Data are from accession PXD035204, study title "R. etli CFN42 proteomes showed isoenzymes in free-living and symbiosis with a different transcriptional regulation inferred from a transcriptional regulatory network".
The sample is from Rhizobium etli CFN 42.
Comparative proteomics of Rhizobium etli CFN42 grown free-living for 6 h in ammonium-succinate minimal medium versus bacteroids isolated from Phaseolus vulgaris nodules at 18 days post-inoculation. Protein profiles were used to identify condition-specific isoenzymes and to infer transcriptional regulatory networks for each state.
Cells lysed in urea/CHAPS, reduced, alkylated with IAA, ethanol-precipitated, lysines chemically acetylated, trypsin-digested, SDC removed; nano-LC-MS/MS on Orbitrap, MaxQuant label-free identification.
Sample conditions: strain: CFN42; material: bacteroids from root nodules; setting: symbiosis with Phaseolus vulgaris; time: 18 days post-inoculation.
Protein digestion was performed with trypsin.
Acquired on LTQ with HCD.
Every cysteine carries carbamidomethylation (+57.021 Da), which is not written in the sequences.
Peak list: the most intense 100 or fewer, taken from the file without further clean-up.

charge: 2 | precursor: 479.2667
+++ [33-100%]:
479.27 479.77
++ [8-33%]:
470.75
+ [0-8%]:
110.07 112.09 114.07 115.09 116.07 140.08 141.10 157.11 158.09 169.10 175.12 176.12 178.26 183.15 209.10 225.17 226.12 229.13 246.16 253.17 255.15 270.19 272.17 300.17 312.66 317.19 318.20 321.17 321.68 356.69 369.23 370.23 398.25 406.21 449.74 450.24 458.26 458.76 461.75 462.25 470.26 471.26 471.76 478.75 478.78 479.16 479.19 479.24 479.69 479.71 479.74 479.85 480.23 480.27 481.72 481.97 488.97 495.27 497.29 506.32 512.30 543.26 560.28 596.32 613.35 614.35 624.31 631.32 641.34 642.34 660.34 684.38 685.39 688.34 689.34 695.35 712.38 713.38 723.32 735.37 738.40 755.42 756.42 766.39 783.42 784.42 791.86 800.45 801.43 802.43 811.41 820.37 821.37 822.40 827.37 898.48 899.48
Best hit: RLGANEAAR (very strong, 99%)
PTMs: none
Chemical formula: C38H68N16O13
Monoisotopic mass: 956.5152 Da
Precursor mass error: +3.8 ppm
Intensity explained: 70%
Bond coverage: 8 of 8
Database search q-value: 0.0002
Protein's organism: Rhizobium etli
Measured neutral mass: 956.519 Da
Identified fragments:
112.09  imm R-NH3
157.11  y1-H2O
158.09  y1-NH3
175.12  y1
176.12  y1 13C
229.13  y2-NH3
246.16  y2
253.17  b2-NH3
270.19  b2
300.17  y3-NH3
312.66  b6-NH3++
317.19  y3
318.20  y3 13C
321.17  b6++
321.68  b6++ 13C
356.69  b7++
398.25  b4
470.26  parent-H2O++
470.75  parent-NH3++
471.26  parent-NH3++ 13C
471.76  parent-NH3++ 13C2
479.27  parent++
495.27  b5-NH3
512.30  b5
543.26  y5-NH3
560.28  y5
613.35  a6
614.35  a6 13C
624.31  b6-NH3
631.32  y6
641.34  b6
642.34  b6 13C
684.38  a7
685.39  a7 13C
688.34  y7
689.34  y7 13C
695.35  b7-NH3
712.38  b7
713.38  b7 13C
755.42  a8
756.42  a8 13C
766.39  b8-NH3
783.42  b8
784.42  b8 13C
801.43  y8
802.43  y8 13C